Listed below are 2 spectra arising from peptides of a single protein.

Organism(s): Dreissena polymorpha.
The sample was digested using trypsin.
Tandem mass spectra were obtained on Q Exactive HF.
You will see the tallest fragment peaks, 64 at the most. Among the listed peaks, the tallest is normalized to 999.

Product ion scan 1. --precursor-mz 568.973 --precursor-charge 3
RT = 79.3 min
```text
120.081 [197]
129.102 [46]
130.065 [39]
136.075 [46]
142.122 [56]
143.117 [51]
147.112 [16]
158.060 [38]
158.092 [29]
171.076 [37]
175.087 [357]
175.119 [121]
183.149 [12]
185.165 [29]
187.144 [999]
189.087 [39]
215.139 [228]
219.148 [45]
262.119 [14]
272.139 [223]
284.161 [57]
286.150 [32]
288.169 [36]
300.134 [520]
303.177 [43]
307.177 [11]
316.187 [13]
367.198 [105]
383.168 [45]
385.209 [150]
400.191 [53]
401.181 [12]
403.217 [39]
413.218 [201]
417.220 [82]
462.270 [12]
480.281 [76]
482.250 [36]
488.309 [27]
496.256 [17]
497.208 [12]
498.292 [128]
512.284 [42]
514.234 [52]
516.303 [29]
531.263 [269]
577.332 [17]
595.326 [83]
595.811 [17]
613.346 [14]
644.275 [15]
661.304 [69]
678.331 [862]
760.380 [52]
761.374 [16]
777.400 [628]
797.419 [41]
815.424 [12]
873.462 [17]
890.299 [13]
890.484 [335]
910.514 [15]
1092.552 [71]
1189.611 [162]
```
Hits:
1. TITSIPW[+15.9949]IVFNNQR, 90%
Peaks accounted for: 175.119 y1 | 303.177 y2 | 417.220 y3 | 531.263 y4 | 678.331 y5 | 777.400 y6 | 890.484 y7 | 1092.552 y8 | 1189.611 y9 | 215.139 b2 | 316.187 b3 | 403.217 b4 | 516.303 b5 | 815.424 b7 | 158.092 y1-NH3 | 286.150 y2-NH3 | 400.191 y3-NH3 | 514.234 y4-NH3 | 661.304 y5-NH3 | 760.380 y6-NH3 | 873.462 y7-NH3 | 385.209 b4-H2O | 498.292 b5-H2O | 797.419 b7-H2O | 187.144 a2 | 488.309 a5 | 171.076 TS-H2O internal | 189.087 TS internal | 262.119 FN internal | 272.139 PW[+15.9949]-CO internal | 300.134 PW[+15.9949] internal | 413.218 IPW[+15.9949] internal | 512.284 PW[+15.9949]IV internal | 120.081 imm F

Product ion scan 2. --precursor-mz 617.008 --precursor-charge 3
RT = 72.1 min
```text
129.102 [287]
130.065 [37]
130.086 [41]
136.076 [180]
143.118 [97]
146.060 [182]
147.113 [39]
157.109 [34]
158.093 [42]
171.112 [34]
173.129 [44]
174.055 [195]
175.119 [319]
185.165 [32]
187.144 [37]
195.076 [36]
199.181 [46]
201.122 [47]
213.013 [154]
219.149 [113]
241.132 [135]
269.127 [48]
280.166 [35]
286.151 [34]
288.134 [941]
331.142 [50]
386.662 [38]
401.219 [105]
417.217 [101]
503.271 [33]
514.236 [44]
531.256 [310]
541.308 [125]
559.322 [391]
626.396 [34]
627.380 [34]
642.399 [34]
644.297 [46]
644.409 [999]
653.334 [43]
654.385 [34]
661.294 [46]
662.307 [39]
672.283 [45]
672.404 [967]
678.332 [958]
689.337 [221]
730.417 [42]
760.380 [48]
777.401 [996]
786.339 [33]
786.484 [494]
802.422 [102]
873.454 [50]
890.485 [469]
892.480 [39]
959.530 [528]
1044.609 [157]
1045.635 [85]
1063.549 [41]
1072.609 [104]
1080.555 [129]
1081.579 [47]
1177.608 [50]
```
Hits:
1. RTITSIPW[+3.9949]IVFNNQR, 90%
Peaks accounted for: 175.119 y1 | 417.217 y3 | 531.256 y4 | 678.332 y5 | 777.401 y6 | 890.485 y7 | 1080.555 y8 | 1177.608 y9 | 559.322 b5 | 280.166 b5^2 | 672.404 b6 | 959.530 b8 | 1072.609 b9 | 157.109 y1-H2O | 158.093 y1-NH3 | 286.151 y2-NH3 | 514.236 y4-NH3 | 760.380 y6-NH3 | 873.454 y7-NH3 | 241.132 b2-NH3 | 541.308 b5-H2O | 654.385 b6-H2O | 644.409 a6 | 173.129 SI-CO internal | 201.122 SI internal | 288.134 PW[+3.9949] internal | 401.219 IPW[+3.9949] internal

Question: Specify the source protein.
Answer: Uncharacterized protein (DPMN_037633, A0A9D4MFQ2).

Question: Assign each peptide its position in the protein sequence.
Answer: RTITSIPWIVFNNQR (77-91), TITSIPWIVFNNQR (78-91).

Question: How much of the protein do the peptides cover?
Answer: covered=15; length=134 residues; coverage=11%